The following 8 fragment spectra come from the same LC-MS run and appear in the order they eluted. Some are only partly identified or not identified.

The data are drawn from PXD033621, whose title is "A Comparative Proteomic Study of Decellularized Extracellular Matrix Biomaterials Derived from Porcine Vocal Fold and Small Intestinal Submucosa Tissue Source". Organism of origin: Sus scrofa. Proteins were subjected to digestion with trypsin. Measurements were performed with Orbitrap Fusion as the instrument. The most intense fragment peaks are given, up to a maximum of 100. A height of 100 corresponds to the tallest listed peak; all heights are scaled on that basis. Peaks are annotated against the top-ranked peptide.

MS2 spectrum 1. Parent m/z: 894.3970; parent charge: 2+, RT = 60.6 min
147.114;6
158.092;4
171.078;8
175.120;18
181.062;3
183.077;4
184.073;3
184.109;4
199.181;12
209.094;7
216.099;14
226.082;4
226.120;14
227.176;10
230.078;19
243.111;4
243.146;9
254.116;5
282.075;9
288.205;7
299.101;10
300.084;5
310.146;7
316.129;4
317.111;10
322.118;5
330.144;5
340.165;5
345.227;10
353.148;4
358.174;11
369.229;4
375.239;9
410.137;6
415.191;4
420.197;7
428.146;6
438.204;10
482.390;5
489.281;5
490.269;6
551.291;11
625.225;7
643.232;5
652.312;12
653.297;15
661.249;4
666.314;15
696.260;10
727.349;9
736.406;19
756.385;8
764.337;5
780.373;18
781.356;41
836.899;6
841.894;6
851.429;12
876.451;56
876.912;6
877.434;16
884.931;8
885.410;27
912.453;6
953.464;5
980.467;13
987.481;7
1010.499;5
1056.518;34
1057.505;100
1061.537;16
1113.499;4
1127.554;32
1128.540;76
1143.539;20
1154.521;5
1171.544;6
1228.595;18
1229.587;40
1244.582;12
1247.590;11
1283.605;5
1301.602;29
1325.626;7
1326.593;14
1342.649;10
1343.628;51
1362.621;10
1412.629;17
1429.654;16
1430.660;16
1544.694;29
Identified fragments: 175.12 is y_1 +R; 288.21 is y_2 +L; 375.24 is y_3 +S; 489.28 is y_4 +N; 652.31 is y_5 +M(diox); 780.37 is y_6 +Q; 1056.52 is y_8 +YL; 1127.55 is y_9 +A; 1228.60 is y_10 +T; 1342.65 is y_11 +N; 836.90 is y_14²⁺ +DSQ; 661.25 is b_6; 158.09 is y_1-NH3; 1325.63 is y_11-NH3; 727.35 is y_12-NH3²⁺; 300.08 is b_3-H2O; 428.15 is b_4-H2O; 643.23 is b_6-H2O; 885.41 is prec-H2O²⁺
Ranking:
1. DDSQNTAYLQM(diox)NSLR (confidence 90%)
Elemental formula: C71H114N22O30S
Theoretical neutral mass: 1786.7792 Da

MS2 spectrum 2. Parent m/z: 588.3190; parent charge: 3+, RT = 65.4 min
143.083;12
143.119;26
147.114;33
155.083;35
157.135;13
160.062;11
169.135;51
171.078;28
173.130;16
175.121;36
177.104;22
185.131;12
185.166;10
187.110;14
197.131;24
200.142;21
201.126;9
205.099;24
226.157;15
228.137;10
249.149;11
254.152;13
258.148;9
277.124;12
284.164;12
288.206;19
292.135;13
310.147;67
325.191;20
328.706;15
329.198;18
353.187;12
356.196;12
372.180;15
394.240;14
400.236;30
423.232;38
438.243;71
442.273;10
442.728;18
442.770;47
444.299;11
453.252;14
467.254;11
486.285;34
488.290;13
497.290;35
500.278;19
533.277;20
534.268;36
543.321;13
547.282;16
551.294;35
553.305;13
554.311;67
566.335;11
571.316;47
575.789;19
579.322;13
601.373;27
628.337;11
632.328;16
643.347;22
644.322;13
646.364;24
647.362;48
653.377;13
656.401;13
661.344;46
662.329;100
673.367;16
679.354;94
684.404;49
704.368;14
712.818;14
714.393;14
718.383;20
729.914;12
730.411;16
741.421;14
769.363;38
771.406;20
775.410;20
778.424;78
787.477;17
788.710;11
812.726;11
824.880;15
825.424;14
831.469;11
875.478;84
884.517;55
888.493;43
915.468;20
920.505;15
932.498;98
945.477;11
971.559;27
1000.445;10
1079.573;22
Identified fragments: 147.11 is y_1 +K; 310.15 is y_2 +M(diox); 423.23 is y_3 +I; 551.29 is y_4 +Q; 679.35 is y_5 +Q; 778.42 is y_6 +V; 875.48 is y_7 +P; 438.24 is y_7²⁺; 932.50 is y_8 +G; 1079.57 is y_9 +F; 185.13 is b_2 +IA; 442.27 is b_4 +KE; 571.32 is b_5 +E; 684.40 is b_6 +I; 831.47 is b_7 +F; 888.49 is b_8 +G; 292.14 is y_2-H2O; 534.27 is y_4-NH3; 662.33 is y_5-NH3; 915.47 is y_8-NH3; 553.31 is b_5-H2O; 157.14 is a_2; 543.32 is a_5; 155.08 is internal-GP; 169.14 is internal-PV-CO; 177.10 is internal-FG-CO; 197.13 is internal-PV; 200.14 is internal-AK; 205.10 is internal-FG; 228.14 is internal-VQ; 254.15 is internal-GPV; 258.15 is internal-KE; 277.12 is internal-IM(diox); 325.19 is internal-PVQ; 356.20 is internal-VQQ; 372.18 is internal-EEI; 453.25 is internal-PVQQ; 500.28 is internal-KEEI; 566.34 is internal-PVQQI
Ranking:
1. IAKEEIFGPVQQIM(diox)K (confidence 90%)
Elemental formula: C79H131N19O24S
Theoretical neutral mass: 1761.9335 Da

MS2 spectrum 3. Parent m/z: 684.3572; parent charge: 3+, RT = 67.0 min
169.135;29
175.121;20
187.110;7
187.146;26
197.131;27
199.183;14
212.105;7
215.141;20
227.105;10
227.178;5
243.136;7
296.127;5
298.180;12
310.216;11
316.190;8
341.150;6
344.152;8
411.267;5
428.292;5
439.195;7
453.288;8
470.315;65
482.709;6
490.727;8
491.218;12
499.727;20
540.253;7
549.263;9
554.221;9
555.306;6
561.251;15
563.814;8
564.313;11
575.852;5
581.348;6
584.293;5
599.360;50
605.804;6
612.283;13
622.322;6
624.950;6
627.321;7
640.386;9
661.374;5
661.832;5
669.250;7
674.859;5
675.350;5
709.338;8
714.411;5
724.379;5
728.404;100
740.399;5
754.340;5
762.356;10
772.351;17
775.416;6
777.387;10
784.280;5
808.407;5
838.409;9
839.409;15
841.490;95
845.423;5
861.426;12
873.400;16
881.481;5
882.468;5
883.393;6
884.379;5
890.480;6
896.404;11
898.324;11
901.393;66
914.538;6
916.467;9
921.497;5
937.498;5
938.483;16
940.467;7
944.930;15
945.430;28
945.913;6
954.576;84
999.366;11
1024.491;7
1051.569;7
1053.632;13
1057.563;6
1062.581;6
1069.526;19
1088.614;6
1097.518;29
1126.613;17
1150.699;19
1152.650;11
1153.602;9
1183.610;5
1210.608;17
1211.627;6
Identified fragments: 175.12 is y_1 +R; 470.32 is y_4 +PVV; 599.36 is y_5 +E; 728.40 is y_6 +E; 841.49 is y_7 +L; 954.58 is y_8 +L; 1150.70 is y_10 +PV; 575.85 is y_10²⁺; 561.25 is b_4; 772.35 is b_6 +PN; 901.39 is b_7 +E; 499.73 is b_8²⁺ +P; 1097.52 is b_9 +V; 549.26 is b_9²⁺; 1210.61 is b_10 +L; 605.80 is b_10²⁺; 453.29 is y_4-NH3; 581.35 is y_5-H2O; 754.34 is b_6-H2O; 490.73 is b_8-H2O²⁺; 491.22 is b_8-NH3²⁺; 540.25 is b_9-H2O²⁺; 873.40 is a_7; 1069.53 is a_9; 169.14 is internal-PV-CO; 197.13 is internal-PV; 199.18 is internal-LL-CO; 212.11 is internal-PN; 215.14 is internal-LE-CO; 227.11 is internal-EP; 227.18 is internal-LL; 243.14 is internal-LE; 310.22 is internal-PVL; 341.15 is internal-PNE
Ranking:
1. AW(diox)RDPNEPVLLEEPVVR (confidence 85%)
Elemental formula: C91H143N25O29
Theoretical neutral mass: 2050.0484 Da

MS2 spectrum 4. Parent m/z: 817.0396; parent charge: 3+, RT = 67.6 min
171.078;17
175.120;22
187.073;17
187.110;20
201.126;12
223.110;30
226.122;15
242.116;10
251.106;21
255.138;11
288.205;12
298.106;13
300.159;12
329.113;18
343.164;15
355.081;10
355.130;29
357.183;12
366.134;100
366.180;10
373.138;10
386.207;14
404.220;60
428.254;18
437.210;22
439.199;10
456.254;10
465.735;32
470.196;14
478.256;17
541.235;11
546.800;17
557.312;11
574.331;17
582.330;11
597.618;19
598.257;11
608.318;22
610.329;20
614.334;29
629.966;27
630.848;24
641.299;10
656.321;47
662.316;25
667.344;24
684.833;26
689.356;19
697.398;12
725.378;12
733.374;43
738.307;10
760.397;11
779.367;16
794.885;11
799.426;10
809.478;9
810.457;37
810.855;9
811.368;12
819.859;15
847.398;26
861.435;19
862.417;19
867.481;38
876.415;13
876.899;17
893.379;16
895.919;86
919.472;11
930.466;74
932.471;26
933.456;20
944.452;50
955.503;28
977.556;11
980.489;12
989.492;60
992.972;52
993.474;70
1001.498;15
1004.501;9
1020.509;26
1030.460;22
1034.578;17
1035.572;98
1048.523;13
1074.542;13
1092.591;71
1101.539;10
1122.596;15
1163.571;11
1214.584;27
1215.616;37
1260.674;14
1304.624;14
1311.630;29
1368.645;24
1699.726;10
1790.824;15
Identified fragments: 955.50 is y_8; 478.26 is y_8²⁺; 847.40 is y_14²⁺; 1790.82 is y_15 +P; 895.92 is y_15²⁺; 944.45 is y_16²⁺ +P; 992.97 is y_17²⁺ +P; 251.11 is b_2 +SY; 366.13 is b_3 +D; 1074.54 is y_9-H2O; 641.30 is b_6-H2O; 223.11 is a_2; 811.37 is prec-NH3³⁺; 993.47 is y_17²⁺ M+1
Ranking:
1. SYDVPPPP(ox)M(ox)EPDHPFYSNISK (confidence 30%)

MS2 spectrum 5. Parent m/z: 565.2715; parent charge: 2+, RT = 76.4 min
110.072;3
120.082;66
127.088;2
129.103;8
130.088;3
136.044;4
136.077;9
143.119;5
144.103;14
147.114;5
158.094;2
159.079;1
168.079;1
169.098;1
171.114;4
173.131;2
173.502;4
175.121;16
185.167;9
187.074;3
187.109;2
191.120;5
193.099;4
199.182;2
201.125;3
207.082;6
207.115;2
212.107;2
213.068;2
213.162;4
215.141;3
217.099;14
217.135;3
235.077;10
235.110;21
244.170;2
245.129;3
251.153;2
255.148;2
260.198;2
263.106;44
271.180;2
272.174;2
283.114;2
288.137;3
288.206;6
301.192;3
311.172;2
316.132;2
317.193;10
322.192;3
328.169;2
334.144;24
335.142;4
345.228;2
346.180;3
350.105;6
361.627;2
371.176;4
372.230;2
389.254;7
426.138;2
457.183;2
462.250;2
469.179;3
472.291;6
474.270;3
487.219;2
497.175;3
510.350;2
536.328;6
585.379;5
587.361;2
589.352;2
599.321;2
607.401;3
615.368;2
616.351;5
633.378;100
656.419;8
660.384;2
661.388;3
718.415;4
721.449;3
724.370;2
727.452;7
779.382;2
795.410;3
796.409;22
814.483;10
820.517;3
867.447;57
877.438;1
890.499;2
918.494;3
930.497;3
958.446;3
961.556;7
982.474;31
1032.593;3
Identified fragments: 175.12 is y_1 +R; 288.21 is y_2 +L; 389.25 is y_3 +T; 536.33 is y_4 +F; 633.38 is y_5 +P; 317.19 is y_5²⁺; 796.41 is y_6 +M(diox); 867.45 is y_7 +A; 982.47 is y_8 +D; 263.11 is b_2 +FD; 334.14 is b_3 +A; 497.18 is b_4 +M(diox); 158.09 is y_1-NH3; 271.18 is y_2-NH3; 372.23 is y_3-NH3; 615.37 is y_5-H2O; 616.35 is y_5-NH3; 779.38 is y_6-NH3; 316.13 is b_3-H2O; 235.11 is a_2; 469.18 is a_4; 159.08 is internal-DA-CO; 187.07 is internal-DA; 207.08 is internal-AM(diox)-CO; 215.14 is internal-TL; 217.14 is internal-PF-CO; 235.08 is internal-AM(diox); 245.13 is internal-PF; 328.17 is internal-PFT-H2O; 346.18 is internal-PFT; 350.11 is internal-DAM(diox); 120.08 is Imm-F
Ranking:
1. FDAM(diox)PFTLR (confidence 90%)
Elemental formula: C51H76N12O15S
Theoretical neutral mass: 1128.5274 Da

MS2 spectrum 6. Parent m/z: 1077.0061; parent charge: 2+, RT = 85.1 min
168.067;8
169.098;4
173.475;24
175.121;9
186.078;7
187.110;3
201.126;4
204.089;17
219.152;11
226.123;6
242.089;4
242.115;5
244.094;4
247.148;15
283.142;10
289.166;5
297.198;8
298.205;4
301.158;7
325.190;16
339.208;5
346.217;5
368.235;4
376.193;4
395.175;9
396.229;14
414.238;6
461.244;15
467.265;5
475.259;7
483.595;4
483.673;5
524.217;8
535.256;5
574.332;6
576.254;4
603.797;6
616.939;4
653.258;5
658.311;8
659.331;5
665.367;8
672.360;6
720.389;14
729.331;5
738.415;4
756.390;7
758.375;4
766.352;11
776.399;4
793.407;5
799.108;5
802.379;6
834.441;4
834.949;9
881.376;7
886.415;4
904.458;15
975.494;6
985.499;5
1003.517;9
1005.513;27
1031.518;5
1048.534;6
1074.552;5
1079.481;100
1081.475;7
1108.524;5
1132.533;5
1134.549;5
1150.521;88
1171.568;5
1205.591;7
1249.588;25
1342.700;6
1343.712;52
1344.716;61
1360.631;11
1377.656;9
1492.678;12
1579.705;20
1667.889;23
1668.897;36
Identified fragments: 175.12 is y_1 +R; 395.18 is y_3 +GM(diox); 524.22 is y_4 +E; 653.26 is y_5 +E; 766.35 is y_6 +I; 881.38 is y_7 +D; 1079.48 is y_9 +PT; 1150.52 is y_10 +A; 1249.59 is y_11 +V; 1377.66 is y_12 +Q; 1492.68 is y_13 +D; 1579.71 is y_14 +S; 247.15 is b_2 +FV; 346.22 is b_3 +V; 461.24 is b_4 +D; 574.33 is b_5 +L; 776.40 is b_7 +SD; 904.46 is b_8 +Q; 1003.52 is b_9 +V; 1074.55 is b_10 +A; 1360.63 is y_12-NH3; 758.38 is b_7-H2O; 985.50 is b_9-H2O; 219.15 is a_2; 169.10 is internal-AP; 201.13 is internal-LS; 244.09 is internal-DQ; 396.23 is internal-QVAP
Ranking:
1. FVVDLSDQVAPTDIEEGM(diox)R (confidence 90%)
Elemental formula: C91H145N23O35S
Theoretical neutral mass: 2151.9994 Da

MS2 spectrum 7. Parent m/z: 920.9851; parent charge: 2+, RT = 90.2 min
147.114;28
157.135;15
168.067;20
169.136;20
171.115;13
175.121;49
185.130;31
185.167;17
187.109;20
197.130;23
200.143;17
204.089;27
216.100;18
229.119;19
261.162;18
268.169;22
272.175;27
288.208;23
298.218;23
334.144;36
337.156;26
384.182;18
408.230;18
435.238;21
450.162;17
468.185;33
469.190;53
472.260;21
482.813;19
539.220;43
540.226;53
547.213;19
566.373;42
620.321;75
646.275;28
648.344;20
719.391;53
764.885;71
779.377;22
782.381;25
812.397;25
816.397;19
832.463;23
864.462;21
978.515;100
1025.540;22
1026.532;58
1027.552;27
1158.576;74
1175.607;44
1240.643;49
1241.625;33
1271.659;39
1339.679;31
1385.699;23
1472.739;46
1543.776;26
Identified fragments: 175.12 is y_1 +R; 272.18 is y_2 +P; 435.24 is y_3 +Y; 620.32 is y_5 +GQ; 719.39 is y_6 +V; 832.46 is y_7 +I; 1158.58 is y_9 +M(diox)Y; 1271.66 is y_10 +I; 1385.70 is y_11 +N; 1472.74 is y_12 +S; 1543.78 is y_13 +A; 185.13 is b_2 +AI; 298.22 is b_3 +I; 978.52 is y_8-NH3; 157.14 is a_2
Ranking:
1. AIIASNIM(diox)YIVGQYPR (confidence 85%)
Elemental formula: C83H133N21O24S
Theoretical neutral mass: 1839.9553 Da

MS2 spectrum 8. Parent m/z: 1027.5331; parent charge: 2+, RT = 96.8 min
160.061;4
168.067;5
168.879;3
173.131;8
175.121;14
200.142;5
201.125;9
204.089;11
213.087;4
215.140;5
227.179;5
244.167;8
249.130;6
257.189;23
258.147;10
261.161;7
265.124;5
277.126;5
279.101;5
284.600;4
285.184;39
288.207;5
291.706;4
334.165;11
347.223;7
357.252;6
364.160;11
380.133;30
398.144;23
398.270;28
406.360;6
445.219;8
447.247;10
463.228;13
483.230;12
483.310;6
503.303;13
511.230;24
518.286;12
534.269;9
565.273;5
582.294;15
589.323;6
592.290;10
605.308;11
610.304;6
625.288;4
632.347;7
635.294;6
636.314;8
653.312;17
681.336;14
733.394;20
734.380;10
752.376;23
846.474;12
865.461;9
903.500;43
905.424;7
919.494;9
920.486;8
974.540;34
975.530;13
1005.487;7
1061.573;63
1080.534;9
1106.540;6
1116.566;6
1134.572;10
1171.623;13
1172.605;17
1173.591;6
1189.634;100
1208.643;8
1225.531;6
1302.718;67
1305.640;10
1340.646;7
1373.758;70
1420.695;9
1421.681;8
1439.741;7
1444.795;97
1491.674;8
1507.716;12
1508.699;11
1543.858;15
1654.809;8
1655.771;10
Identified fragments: 175.12 is y_1 +R; 503.30 is y_4 +TLN; 632.35 is y_5 +E; 733.39 is y_6 +T; 846.47 is y_7 +L; 903.50 is y_8 +G; 974.54 is y_9 +A; 1061.57 is y_10 +S; 1189.63 is y_11 +Q; 1302.72 is y_12 +I; 1373.76 is y_13 +A; 1444.80 is y_14 +A; 1543.86 is y_15 +V; 398.14 is b_3 +FSM(diox); 511.23 is b_4 +L; 610.30 is b_5 +V; 681.34 is b_6 +A; 752.38 is b_7 +A; 865.46 is b_8 +I; 1171.62 is y_11-H2O; 1172.61 is y_11-NH3; 380.13 is b_3-H2O; 592.29 is b_5-H2O; 1134.57 is b_11-NH3; 483.23 is a_4; 215.14 is internal-LT; 249.13 is internal-M(diox)L-CO; 277.13 is internal-M(diox)L; 364.16 is internal-SM(diox)L; 463.23 is internal-SM(diox)LV
Ranking:
1. FSM(diox)LVAAIQSAGLTETLNR (confidence 85%)
Elemental formula: C88H148N24O30S
Theoretical neutral mass: 2053.0514 Da